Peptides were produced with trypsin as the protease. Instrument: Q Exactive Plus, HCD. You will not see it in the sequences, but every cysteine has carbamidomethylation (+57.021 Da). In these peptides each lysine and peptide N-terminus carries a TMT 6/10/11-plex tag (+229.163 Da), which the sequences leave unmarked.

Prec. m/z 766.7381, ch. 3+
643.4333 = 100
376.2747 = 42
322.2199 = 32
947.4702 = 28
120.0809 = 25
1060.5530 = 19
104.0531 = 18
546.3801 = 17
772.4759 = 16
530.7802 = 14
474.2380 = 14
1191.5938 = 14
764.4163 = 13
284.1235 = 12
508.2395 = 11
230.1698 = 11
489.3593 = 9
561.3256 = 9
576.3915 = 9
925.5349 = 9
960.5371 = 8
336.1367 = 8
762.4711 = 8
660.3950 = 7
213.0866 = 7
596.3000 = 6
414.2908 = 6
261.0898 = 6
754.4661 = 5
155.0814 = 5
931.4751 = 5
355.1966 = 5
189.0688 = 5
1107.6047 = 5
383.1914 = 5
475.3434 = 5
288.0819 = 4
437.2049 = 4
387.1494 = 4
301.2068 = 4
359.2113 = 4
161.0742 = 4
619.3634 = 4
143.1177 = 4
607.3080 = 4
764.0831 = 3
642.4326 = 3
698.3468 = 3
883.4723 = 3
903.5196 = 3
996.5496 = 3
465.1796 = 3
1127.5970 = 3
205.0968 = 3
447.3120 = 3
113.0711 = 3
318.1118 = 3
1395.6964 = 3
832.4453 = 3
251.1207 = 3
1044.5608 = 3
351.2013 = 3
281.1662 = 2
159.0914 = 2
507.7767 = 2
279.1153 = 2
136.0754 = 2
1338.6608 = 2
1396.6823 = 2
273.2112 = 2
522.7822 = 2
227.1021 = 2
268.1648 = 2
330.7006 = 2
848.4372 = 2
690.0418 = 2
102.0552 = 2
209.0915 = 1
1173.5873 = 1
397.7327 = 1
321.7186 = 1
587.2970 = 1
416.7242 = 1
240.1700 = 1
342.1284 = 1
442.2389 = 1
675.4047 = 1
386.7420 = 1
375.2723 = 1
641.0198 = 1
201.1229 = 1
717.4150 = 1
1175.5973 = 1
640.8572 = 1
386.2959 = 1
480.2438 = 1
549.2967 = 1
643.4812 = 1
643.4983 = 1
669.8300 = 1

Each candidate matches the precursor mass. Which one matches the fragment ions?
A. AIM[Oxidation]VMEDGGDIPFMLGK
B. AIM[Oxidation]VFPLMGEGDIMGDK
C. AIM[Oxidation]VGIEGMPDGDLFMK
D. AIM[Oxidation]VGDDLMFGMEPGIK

Option D. b and y ion matches: 6 for A, 5 for B, 6 for C and 20 for D.

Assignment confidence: 0.99
Fragment annotation:
- 376.27: y1
- 489.36: y2
- 546.38: y3
- 643.43: y4
- 322.22: y4++
- 772.48: y5
- 386.74: y5++
- 903.52: y6
- 960.54: y7
- 1107.60: y8
- 301.21: b1
- 414.29: b2
- 561.33: b3
- 660.40: b4
- 717.42: b5
- 832.45: b6
- 947.47: b7
- 1060.55: b8
- 1191.59: b9
- 1338.66: b10
- 754.47: y5-H2O
- 883.47: b7-CH4SO
- 996.55: b8-CH4SO
- 1127.60: b9-CH4SO
- 1173.59: b9-H2O
- 273.21: a1
- 386.30: a2
- 155.08: int(PG)
- 161.07: int(GM-CO)
- 189.07: int(GM)
- 205.10: int(FG)
- 209.09: int(EP-H2O)
- 227.10: int(EP)
- 251.12: int(MF-CO)
- 261.09: int(ME)
- 268.16: int(PGI)
- 279.12: int(MF)
- 284.12: int(EPG)
- 288.08: int(GDD)
- 318.11: int(GME)
- 336.14: int(MFG)
- 387.15: int(VGDD)
- 465.18: int(FGME)
- 102.06: Imm-E
- 104.05: Imm-M
- 120.08: Imm-F
- 230.17: cleaved tag